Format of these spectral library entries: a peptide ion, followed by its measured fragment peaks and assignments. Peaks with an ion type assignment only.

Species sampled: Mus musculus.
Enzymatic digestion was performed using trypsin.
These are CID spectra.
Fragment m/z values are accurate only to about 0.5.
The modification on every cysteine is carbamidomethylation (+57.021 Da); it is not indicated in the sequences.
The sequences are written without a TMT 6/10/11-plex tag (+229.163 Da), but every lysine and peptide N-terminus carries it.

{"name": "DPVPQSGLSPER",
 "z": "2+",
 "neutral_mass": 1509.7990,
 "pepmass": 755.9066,
 "Mz": [345.2, 384.1, 401.2, 442.2, 485.8, 488.3, 513.3, 541.3, 658.3, 738.4, 745.3, 747.1, 766.3, 835.4, 970.5, 1023.5, 1110.6, 1166.7, 1336.6],
 "intensity": [47, 4, 3, 6, 3, 4, 11, 26, 4, 8, 4, 37, 3, 3, 42, 7, 11, 100, 10],
 "ann": ["b1", "y3-NH3", "y3", "b2", "y9++", "y4", "a3", "b3", "y6", "a5", "y7", "precursor-H2O++", "b5", "b6-H2O", "y9", "b8", "b9", "y11", "b11"]}
How sure: very high, 99%

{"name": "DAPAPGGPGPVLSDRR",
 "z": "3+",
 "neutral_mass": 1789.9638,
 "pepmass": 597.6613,
 "Mz": [331.2, 345.1, 416.3, 421.7, 466.3, 498.7, 527.1, 556.0, 584.1, 585.0, 591.6, 629.2, 688.2, 724.0, 795.3, 809.0, 949.3, 1460.5, 1461.5],
 "intensity": [20, 23, 12, 14, 16, 30, 12, 14, 82, 23, 100, 12, 35, 76, 56, 27, 12, 67, 23],
 "ann": ["y2", "b1", "b2", "y7++", "b9-H2O++", "y9++", "y10++", "y11++", "b4", "b4 M+1", "precursor-H2O+++", "y5-NH3", "y14++", "y15++", "b7", "b15++", "b9", "b14", "b14 M+1"]}
How sure: very high, 99%

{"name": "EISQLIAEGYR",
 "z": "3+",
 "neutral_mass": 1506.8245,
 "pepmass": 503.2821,
 "Mz": [338.2, 354.8, 395.2, 396.2, 400.8, 411.3, 457.3, 472.2, 475.3, 492.9, 524.2, 525.2, 557.4, 559.1, 585.8, 595.2, 596.2, 667.4, 687.2, 708.2, 709.2, 800.4, 801.4, 821.3, 913.3],
 "intensity": [6, 12, 21, 3, 30, 5, 100, 3, 5, 55, 23, 3, 31, 4, 12, 54, 10, 4, 9, 11, 4, 17, 3, 2, 3],
 "ann": ["y2", "y6++", "y3", "y3 M+1", "b5++", "y7++", "b6++", "b2", "y8++", "b7++", "y4", "y4 M+1", "b8++", "b3", "b9++", "y5", "y5 M+1", "b10++", "b4", "y6", "y6 M+1", "b5", "b5 M+1", "y7", "b6"]}
How sure: very high, 99%

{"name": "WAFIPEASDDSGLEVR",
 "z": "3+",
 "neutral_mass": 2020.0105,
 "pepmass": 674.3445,
 "Mz": [403.2, 566.4, 573.2, 614.9, 616.2, 623.8, 628.9, 634.2, 637.8, 660.3, 724.8, 747.2, 748.3, 775.2, 809.9, 874.4, 890.2, 924.3, 977.3],
 "intensity": [12, 12, 9, 10, 20, 100, 35, 9, 79, 30, 17, 77, 9, 9, 26, 19, 10, 8, 8],
 "ann": ["y3", "b8++", "y5", "b9-H2O++", "b3-H2O", "b9++", "y12-H2O++", "b3", "y12++", "y6", "b11++", "b4", "b4 M+1", "y7", "b13++", "b14++", "y8", "b15++", "y9"]}
How sure: very high, 99%